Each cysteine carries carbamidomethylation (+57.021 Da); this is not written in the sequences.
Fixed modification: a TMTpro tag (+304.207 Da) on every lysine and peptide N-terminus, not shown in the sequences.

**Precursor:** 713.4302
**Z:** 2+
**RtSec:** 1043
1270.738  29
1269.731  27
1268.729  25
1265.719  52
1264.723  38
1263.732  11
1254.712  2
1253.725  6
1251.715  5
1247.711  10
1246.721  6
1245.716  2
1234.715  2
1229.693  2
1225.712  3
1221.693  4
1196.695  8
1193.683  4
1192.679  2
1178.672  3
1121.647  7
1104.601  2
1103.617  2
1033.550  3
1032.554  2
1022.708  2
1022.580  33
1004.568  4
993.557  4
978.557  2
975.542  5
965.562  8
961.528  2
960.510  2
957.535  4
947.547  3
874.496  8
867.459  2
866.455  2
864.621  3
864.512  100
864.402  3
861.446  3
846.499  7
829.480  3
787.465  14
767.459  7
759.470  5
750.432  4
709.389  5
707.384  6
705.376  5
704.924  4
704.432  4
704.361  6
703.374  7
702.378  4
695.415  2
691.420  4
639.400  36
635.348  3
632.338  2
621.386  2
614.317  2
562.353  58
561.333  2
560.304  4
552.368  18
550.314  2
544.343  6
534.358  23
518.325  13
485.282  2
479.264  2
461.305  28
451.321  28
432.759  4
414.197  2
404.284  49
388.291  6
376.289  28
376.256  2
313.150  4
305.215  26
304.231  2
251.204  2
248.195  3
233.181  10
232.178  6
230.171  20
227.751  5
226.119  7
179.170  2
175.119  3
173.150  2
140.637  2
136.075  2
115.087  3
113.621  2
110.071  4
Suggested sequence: VGTPQSTK [0.99]
Modifications: only the fixed ones; Elemental formula: C50[13C]14H110N12[15N]4O19; Calculated monoisotopic mass: 1424.8484 Da; Precursor error: -1.8 ppm; Bonds covered: 7 of 7; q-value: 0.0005; Protein: Telomeric repeat-binding factor 1 (TERF1, P54274); Location: 342-349; Observed mass: 1424.846 Da
Annotation: 226.119 [internal-PQ], 305.215 [intact tag], 313.150 [internal-PQS], 376.289 [a1], 404.284 [b1], 414.197 [internal-TPQS], 432.759 [y5^2], 451.321 [y1], 461.305 [b2], 534.358 [a3], 544.343 [b3-18], 552.368 [y2], 562.353 [b3], 621.386 [y3-18], 639.400 [y3], 704.432 [precursor-18^2], 704.924 [precursor-17^2], 750.432 [y4-17], 759.470 [a5], 767.459 [y4], 787.465 [b5], 846.499 [y5-18], 864.512 [y5], 874.496 [b6], 947.547 [y6-18], 957.535 [b7-18], 965.562 [y6], 975.542 [b7], 1004.568 [y7-18], 1022.580 [y7]

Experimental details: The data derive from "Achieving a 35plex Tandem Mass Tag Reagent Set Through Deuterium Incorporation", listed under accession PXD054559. The sample comes from Homo sapiens. Digest: trypsin. Fragmentation by HCD.